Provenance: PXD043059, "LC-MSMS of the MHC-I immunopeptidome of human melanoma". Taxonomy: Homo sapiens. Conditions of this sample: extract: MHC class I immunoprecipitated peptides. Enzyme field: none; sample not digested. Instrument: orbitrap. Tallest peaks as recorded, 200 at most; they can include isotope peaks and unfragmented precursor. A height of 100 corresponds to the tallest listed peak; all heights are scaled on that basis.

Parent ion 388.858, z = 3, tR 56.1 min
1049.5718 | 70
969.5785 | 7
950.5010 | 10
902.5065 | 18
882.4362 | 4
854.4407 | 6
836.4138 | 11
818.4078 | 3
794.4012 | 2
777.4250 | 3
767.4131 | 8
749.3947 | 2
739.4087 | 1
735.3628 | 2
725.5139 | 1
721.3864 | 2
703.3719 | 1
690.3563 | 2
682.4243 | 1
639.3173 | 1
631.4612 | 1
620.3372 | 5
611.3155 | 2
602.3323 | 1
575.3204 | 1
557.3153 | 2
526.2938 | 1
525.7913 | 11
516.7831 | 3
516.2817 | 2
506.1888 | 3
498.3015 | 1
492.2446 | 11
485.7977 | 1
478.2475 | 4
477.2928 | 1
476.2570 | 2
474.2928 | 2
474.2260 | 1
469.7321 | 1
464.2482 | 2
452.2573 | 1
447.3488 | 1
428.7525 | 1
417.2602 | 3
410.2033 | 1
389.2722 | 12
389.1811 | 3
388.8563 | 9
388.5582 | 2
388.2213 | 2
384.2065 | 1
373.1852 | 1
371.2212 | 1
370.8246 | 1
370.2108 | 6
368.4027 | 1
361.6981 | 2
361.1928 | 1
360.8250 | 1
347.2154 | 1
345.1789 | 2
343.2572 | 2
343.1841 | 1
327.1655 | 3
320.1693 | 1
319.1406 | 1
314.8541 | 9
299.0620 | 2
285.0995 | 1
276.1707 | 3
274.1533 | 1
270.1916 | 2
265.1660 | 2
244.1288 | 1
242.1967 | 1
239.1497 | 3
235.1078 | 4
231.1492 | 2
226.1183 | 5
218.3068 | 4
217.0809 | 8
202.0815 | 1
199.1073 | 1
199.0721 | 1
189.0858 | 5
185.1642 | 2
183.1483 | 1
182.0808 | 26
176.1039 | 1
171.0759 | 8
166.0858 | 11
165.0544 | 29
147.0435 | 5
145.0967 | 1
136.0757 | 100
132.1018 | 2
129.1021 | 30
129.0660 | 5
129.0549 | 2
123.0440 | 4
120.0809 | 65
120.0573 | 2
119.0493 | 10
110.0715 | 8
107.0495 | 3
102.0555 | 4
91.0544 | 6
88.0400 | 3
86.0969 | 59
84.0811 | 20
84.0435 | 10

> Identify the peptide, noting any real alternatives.
TDKFKTDFY (0.99)

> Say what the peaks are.
84.0811  immonium K-NH3
88.0400  immonium D
120.0809  immonium F
136.0757  immonium Y
182.0808  y1
189.0858  a2
199.0721  b2-H2O
217.0809  b2
327.1655  b3-H2O
345.1789  b3
361.1928  b6++
388.8563  p+++
464.2482  a4
492.2446  b4
602.3323  b5-H2O
620.3372  b5
703.3719  b6-H2O
721.3864  b6
818.4078  b7-H2O
836.4138  b7

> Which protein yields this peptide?
COP9 signalosome complex subunit 6 (COPS6, Q7L5N1), residues 272 to 280.

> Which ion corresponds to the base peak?
The signal at m/z 136.0757 corresponds to immonium Y, namely the immonium ion of tyrosine.